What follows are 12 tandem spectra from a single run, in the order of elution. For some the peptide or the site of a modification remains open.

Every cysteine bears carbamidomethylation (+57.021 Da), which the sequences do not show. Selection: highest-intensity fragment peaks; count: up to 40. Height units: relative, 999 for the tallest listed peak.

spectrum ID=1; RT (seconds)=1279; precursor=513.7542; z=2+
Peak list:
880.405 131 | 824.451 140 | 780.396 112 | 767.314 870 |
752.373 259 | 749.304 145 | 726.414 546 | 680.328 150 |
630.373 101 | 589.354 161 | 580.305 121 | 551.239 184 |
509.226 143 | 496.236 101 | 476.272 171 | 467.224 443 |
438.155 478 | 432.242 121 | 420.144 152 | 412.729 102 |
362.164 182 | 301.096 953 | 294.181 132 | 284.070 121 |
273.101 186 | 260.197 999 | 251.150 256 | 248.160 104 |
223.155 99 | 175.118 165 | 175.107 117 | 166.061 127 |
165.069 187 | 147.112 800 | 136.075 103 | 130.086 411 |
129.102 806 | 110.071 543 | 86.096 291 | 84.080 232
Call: M(diox)HHLTDLK
How sure: 0.90
Assigned peaks: K-NH3 immonium at 84.080, L/I immonium at 86.096, H immonium at 110.071, y1-H2O at 129.102, y1-NH3 at 130.086, y1 at 147.112, int(HL-CO) at 223.155, int(HL) at 251.150, y2 at 260.197, a2 at 273.101, b2 at 301.096, b3-H2O at 420.144, y7^2 at 432.242, b3 at 438.155, int(HLTD) at 467.224, y4 at 476.272, b4 at 551.239, y5 at 589.354, y6 at 726.414, b6-H2O at 749.304, b6 at 767.314, b7 at 880.405

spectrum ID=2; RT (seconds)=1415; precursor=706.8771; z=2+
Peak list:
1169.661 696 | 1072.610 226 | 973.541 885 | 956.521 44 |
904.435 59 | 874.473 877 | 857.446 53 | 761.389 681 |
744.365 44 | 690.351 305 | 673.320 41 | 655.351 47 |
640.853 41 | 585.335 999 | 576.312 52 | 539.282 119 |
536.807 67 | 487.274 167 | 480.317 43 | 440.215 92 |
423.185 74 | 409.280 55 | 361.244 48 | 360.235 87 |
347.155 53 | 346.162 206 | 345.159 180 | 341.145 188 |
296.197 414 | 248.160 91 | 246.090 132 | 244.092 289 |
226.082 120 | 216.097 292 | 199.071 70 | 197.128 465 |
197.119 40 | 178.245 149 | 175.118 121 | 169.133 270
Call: NEPVVIANSEGKR
How sure: 0.99
Assigned peaks: int(PV-CO) at 169.133, y1 at 175.118, int(PV) at 197.128, a2 at 216.097, b2-H2O at 226.082, b2 at 244.092, int(PVV) at 296.197, b3 at 341.145, y3 at 360.235, int(PVVI) at 409.280, b4-NH3 at 423.185, b4 at 440.215, int(PVVIA) at 480.317, y9^2 at 487.274, y10^2 at 536.807, b5 at 539.282, y5 at 576.312, y11^2 at 585.335, y12-H2O^2 at 640.853, y6-NH3 at 673.320, y6 at 690.351, y7-NH3 at 744.365, y7 at 761.389, y8-NH3 at 857.446, y8 at 874.473, y9-NH3 at 956.521, y9 at 973.541, y10 at 1072.610, y11 at 1169.661

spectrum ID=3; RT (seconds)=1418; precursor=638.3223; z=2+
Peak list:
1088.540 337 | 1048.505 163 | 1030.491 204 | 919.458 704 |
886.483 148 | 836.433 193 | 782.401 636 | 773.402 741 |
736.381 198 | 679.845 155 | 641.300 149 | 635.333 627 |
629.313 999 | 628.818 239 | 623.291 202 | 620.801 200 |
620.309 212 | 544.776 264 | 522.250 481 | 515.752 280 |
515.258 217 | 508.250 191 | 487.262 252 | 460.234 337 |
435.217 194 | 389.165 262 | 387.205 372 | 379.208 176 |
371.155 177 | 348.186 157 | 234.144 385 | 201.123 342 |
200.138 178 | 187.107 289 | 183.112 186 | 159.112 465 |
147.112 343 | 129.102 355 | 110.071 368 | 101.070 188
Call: QVQ(deam)HFLSSNSK
How sure: 0.85
Other possibilities: Q(deam)VQHFLSSNSK (confidence 0.15)
Localization is not certain.
Assigned peaks for the first candidate: a1 at 101.070, H immonium at 110.071, y1-H2O at 129.102, y1 at 147.112, int(LS-H2O) at 183.112, a2 at 200.138, int(LS) at 201.123, y2 at 234.144, y3 at 348.186, y4 at 435.217, y8^2 at 460.234, y9-H2O^2 at 515.752, y5 at 522.250, b5-H2O at 623.291, p-H2O^2 at 629.313, y6 at 635.333, b5 at 641.300, b6-H2O at 736.381, y7 at 782.401, y8 at 919.458, y9-H2O at 1030.491, y9 at 1048.505

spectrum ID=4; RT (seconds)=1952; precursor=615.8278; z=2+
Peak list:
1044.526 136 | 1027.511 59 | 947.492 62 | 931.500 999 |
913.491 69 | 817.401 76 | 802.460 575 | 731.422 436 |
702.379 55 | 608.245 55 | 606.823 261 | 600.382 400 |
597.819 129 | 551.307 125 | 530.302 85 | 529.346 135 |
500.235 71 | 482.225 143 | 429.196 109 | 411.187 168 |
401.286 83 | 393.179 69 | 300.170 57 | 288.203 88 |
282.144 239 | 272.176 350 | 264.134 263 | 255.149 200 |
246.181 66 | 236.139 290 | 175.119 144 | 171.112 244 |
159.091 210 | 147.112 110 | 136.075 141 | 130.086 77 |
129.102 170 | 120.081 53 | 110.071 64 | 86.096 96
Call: (ac)-EKEAMAQIIR
How sure: 0.85
Other possibilities: EK(ac)EAMAQIIR (confidence 0.05)
Localization is not certain.
Assigned peaks for the first candidate: L/I immonium at 86.096, y1 at 175.119, b2-H2O at 282.144, y2 at 288.203, y3 at 401.286, b3-H2O at 411.187, b3 at 429.196, b4-H2O at 482.225, b4 at 500.235, y4 at 529.346, y9^2 at 530.302, y5 at 600.382, p-H2O^2 at 606.823, y6 at 731.422, y7 at 802.460, y8-H2O at 913.491, y8 at 931.500

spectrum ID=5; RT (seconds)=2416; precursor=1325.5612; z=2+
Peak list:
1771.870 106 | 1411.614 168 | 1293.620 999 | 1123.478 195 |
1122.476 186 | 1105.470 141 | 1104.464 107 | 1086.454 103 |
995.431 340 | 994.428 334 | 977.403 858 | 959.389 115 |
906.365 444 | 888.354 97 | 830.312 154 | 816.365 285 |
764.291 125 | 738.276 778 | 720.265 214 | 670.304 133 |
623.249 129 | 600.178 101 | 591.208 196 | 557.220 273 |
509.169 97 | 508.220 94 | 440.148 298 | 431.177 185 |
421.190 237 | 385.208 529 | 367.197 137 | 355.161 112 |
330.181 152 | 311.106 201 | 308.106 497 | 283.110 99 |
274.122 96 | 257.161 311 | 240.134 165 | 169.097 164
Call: unidentified

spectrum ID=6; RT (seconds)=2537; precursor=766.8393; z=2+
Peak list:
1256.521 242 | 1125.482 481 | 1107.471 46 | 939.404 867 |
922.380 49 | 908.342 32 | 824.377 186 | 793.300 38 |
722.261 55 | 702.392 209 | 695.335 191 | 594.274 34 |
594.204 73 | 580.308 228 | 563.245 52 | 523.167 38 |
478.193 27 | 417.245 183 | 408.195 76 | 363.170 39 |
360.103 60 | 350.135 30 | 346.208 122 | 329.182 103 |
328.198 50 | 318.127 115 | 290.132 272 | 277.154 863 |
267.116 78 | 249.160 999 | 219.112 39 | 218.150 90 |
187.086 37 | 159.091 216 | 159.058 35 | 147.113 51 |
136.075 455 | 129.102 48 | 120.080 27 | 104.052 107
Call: LYMWN(deam)EDYAQAK
How sure: 0.99
Assigned peaks: M immonium at 104.052, y1-H2O at 129.102, Y immonium at 136.075, y1 at 147.113, W immonium at 159.091, y2 at 218.150, a2 at 249.160, b2 at 277.154, int(MW-CO) at 290.132, int(MW) at 318.127, y3-H2O at 328.198, y3-NH3 at 329.182, y3 at 346.208, int(DYA) at 350.135, int(N(deam)ED) at 360.103, b3 at 408.195, y4 at 417.245, int(DYAQ) at 478.193, int(N(deam)EDY) at 523.167, y9^2 at 563.245, y5 at 580.308, b4 at 594.274, y6 at 695.335, y7 at 824.377, y8-NH3 at 922.380, y8 at 939.404, y9-H2O at 1107.471, y9 at 1125.482, y10 at 1256.521

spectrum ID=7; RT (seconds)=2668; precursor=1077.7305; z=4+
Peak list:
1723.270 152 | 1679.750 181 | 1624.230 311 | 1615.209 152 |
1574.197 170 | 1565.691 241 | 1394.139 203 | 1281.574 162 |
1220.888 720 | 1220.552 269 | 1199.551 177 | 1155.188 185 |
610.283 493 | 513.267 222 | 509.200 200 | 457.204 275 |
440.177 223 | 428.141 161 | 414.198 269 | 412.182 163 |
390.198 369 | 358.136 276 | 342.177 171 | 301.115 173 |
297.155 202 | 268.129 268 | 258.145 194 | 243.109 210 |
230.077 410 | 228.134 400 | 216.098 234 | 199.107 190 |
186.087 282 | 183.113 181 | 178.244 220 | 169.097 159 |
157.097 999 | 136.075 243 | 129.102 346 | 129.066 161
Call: no confident match

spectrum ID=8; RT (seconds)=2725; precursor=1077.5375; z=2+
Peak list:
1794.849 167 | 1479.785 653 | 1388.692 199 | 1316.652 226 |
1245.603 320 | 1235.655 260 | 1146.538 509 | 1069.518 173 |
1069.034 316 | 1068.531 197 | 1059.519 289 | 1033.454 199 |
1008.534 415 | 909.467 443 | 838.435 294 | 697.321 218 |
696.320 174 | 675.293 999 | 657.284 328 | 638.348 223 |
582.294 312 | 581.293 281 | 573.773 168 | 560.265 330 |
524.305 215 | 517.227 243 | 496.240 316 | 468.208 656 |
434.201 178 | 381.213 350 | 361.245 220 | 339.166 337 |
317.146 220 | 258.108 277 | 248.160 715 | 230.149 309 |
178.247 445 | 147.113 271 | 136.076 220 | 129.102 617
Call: GTGTKDDPFNIVAAQ(deam)NYITK
How sure: 0.90
Other possibilities: GTGTKDDPFNIVAAQN(deam)YITK (confidence 0.05)
Localization is not certain.
Assigned peaks for the first candidate: y1-H2O at 129.102, Y immonium at 136.076, y1 at 147.113, y2-H2O at 230.149, y2 at 248.160, b4 at 317.146, y3 at 361.245, b10^2 at 517.227, y4 at 524.305, b6 at 560.265, b11^2 at 573.773, y5 at 638.348, b7-H2O at 657.284, b7 at 675.293, y7 at 838.435, y8 at 909.467, y9 at 1008.534, b10 at 1033.454, p-H2O^2 at 1068.531, p-NH3^2 at 1069.034, b11 at 1146.538, y11 at 1235.655, b12 at 1245.603, b13 at 1316.652, y13 at 1479.785

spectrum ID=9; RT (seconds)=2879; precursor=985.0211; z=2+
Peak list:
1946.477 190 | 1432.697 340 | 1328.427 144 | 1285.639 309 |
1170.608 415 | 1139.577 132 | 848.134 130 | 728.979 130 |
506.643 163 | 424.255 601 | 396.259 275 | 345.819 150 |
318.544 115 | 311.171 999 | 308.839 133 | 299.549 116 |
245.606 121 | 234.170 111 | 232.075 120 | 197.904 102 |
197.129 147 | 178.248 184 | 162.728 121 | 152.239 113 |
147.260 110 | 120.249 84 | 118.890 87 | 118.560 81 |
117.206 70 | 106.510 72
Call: (+26)-GLNLIFDPNKQLENAEK
How sure: 0.40
Other possibilities: another sequence or form (confidence 0.60)
Assigned peaks: b2 at 197.129, b3 at 311.171, a4 at 396.259, b4 at 424.255, y10 at 1170.608, y11 at 1285.639, y12 at 1432.697

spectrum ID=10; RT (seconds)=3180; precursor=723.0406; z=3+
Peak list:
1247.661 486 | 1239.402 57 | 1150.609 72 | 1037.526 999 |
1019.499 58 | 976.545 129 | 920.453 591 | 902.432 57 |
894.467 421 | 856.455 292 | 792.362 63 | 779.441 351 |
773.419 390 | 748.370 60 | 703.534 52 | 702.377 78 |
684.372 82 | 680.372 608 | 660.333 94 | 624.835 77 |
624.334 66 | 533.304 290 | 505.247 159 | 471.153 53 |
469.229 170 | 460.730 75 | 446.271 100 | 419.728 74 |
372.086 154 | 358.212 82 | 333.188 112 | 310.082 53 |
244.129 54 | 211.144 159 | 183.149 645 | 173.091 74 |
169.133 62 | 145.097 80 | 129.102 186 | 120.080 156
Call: ATDKPFLM(ox)PIE(me)DVFSITGR
How sure: 0.90
Assigned peaks: F immonium at 120.080, a2 at 145.097, b2 at 173.091, int(PI-CO) at 183.149, int(PI) at 211.144, int(DK) at 244.129, y3 at 333.188, int(PFL) at 358.212, y4 at 446.271, b8^2 at 460.730, int(PIE(me)D) at 469.229, int(PFLM(ox)) at 505.247, y5 at 533.304, y11^2 at 624.334, y11^2 13C at 624.835, b6 at 660.333, y6 at 680.372, b7 at 773.419, y7 at 779.441, b8-CH4SO at 856.455, y8 at 894.467, b8 at 920.453, y9 at 1037.526, y10 at 1150.609, y11 at 1247.661

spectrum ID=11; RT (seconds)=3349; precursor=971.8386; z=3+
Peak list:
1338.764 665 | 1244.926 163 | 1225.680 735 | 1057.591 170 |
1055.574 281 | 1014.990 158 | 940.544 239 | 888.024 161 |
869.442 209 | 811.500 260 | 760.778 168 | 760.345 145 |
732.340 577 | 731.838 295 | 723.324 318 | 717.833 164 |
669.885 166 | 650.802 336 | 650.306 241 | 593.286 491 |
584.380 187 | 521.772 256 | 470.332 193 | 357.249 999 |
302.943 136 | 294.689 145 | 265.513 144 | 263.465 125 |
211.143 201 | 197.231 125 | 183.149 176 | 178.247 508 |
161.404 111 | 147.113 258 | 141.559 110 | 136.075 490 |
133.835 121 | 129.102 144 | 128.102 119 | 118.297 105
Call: M(ox)PPKLENPFDNYIIGLDEGAVNIPLK
How sure: 0.40
Other possibilities: M(ox)PPKLENPFDNYILGLDEGAVNIPLK (confidence 0.40); another sequence or form (confidence 0.20)
The sequence fits with Ile and with Leu.
Assigned peaks for the first candidate: y1-H2O at 129.102, Y immonium at 136.075, y1 at 147.113, int(IP-CO) at 183.149, int(IP) at 211.143, y3 at 357.249, y4 at 470.332, y5 at 584.380, b10^2 at 593.286, b11^2 at 650.306, b11^2 13C at 650.802, y13^2 at 669.885, b12-NH3^2 at 723.324, b12^2 at 731.838, y8 at 811.500, y9 at 940.544, y10 at 1055.574, y12 at 1225.680, y13 at 1338.764

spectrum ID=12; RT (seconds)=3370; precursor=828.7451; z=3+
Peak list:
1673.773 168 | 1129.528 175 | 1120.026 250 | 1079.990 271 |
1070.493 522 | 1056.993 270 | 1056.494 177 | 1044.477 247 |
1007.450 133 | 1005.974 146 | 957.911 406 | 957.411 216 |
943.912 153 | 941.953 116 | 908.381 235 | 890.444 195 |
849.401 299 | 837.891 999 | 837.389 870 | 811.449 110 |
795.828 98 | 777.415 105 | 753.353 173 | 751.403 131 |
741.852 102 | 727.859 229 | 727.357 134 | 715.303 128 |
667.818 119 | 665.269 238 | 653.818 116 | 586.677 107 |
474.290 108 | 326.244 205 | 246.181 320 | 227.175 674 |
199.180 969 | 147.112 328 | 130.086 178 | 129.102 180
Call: IIVAGLEDPGPAYFIASEEEVVK, carrying a calcium ion in place of two protons (+37.947 Da) at an undetermined site
How sure: 0.40
Other possibilities: another sequence or form (confidence 0.60)
Assigned peaks: y1-H2O at 129.102, y1-NH3 at 130.086, y1 at 147.112, a2 at 199.180, b2 at 227.175, y2 at 246.181, b3 at 326.244, y4 at 474.290, y21^3 at 753.353, b8 at 811.449, y15^2 at 837.389, y15^2 13C at 837.891, y18-NH3^2 at 1007.450, y19^2 at 1044.477, y20^2 at 1079.990, y21^2 at 1129.528, y15 at 1673.773

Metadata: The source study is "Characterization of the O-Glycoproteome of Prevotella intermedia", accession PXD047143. Sample from Prevotella intermedia ATCC 25611 = DSM 20706. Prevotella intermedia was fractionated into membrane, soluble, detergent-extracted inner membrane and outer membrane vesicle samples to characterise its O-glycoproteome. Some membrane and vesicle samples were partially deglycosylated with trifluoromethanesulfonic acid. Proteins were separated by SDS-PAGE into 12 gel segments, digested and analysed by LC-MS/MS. The protease here was trypsin. Instrument = Orbitrap Fusion Lumos.